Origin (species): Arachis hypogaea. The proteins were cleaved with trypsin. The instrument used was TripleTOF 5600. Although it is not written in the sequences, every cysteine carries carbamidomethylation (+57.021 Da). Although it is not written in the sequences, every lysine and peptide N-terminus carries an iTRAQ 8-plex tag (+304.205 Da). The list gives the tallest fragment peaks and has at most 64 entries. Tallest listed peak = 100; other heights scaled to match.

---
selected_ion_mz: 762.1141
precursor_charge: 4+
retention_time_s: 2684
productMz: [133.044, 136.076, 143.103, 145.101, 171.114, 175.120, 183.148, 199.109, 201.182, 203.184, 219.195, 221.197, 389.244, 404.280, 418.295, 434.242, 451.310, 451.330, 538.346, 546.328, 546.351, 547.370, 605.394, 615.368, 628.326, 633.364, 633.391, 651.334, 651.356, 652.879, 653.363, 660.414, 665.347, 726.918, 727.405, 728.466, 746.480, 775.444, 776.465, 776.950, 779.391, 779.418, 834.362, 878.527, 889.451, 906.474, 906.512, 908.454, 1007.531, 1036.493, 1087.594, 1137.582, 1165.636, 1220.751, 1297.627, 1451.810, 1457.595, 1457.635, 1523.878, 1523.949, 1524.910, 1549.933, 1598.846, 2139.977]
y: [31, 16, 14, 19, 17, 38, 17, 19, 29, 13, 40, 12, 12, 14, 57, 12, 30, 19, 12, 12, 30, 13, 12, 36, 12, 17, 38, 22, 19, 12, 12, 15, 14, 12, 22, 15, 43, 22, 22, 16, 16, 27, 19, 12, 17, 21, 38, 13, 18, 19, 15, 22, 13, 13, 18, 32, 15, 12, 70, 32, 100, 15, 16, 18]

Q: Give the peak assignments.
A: 175.120 (y1) | 389.244 (y3) | 651.356 (y5) | 779.418 (y6) | 1036.493 (y8) | 1457.595 (y11) | 2139.977 (y18) | 418.295 (b1) | 546.351 (b2) | 633.391 (b3) | 746.480 (b4) | 906.512 (b5) | 889.451 (y7-H2O) | 615.368 (b3-H2O) | 728.466 (b4-H2O) | 1087.594 (b7-NH3) | 605.394 (a3) | 133.044 (Imm-C(cam))

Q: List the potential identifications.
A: IQSLCPTITGNVCCTEQQFDTLR
ID confidence: 0.99
Other contenders: n/a

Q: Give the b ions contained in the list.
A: b1, b2, b3, b4 and b5.

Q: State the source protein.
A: SSD domain-containing protein (Ahy_B07g088955, A0A444YG35), residues 79 to 101 (not unique: other genes encoding it, 1).

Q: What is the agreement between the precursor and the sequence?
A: Error -13.1 ppm vs. calculated m/z 762.1241.

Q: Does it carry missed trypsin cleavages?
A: No missed cleavages.